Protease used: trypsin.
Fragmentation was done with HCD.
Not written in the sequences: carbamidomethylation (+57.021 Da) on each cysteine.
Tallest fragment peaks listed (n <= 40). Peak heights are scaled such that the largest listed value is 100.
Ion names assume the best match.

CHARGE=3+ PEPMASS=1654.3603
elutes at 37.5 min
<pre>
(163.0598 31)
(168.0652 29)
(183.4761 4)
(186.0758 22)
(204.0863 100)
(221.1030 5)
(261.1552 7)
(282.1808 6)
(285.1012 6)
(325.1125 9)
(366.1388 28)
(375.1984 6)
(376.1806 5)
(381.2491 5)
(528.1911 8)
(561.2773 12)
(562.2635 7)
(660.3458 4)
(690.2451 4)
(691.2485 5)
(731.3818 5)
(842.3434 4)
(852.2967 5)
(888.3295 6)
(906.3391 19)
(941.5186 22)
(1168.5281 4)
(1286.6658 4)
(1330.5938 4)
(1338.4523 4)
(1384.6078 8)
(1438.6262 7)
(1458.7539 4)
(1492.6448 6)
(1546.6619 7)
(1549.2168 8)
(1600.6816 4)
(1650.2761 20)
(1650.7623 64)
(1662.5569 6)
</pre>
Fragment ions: none made
Peptide call: no confident match